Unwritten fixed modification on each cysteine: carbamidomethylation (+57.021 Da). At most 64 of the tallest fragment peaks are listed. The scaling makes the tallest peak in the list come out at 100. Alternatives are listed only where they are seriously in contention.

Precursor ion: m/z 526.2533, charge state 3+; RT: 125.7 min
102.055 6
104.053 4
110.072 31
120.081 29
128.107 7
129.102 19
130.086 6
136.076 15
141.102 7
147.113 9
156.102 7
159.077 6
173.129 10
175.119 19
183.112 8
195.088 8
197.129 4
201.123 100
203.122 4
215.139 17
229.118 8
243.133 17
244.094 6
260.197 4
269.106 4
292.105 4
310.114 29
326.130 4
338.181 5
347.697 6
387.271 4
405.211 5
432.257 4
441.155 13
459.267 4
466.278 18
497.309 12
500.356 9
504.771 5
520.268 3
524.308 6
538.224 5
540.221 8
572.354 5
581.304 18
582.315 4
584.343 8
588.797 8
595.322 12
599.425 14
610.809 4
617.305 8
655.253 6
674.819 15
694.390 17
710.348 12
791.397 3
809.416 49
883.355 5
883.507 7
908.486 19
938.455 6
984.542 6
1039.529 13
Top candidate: DIDGHMVN[Deamidated]LDKYR - 99%
Molecular formula: C67H105N19O23S
Calculated monoisotopic mass: 1575.7351 Da
Cleavages seen: 11 of 12
Protein match: Phospholipid hydroperoxide glutathione peroxidase GPX4 (GPX4, P36969)
Species: Homo sapiens
Order taken from the database: D1-I2
Marked peaks: 175.119 [y1] | 338.181 [y2] | 466.278 [y3] | 581.304 [y4] | 694.390 [y5] | 347.697 [y5²⁺] | 809.416 [y6] | 405.211 [y6²⁺] | 908.486 [y7] | 1039.529 [y8] | 520.268 [y8²⁺] | 588.797 [y9²⁺] | 617.305 [y10²⁺] | 674.819 [y11²⁺] | 229.118 [b2] | 538.224 [b5] | 883.355 [b8] | 791.397 [y6-H2O] | 326.130 [b3-H2O] | 201.123 [a2] | 195.088 [int(GH)] | 269.106 [int(HM)] | 310.114 [int(DGH)] | 441.155 [int(DGHM)] | 104.053 [immonium M] | 110.072 [immonium H] | 136.076 [immonium Y]

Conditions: Organism(s): Homo sapiens. Conditions of this sample: material: ejaculated spermatozoa. The protease used was trypsin. Spectra were acquired by HCD fragmentation.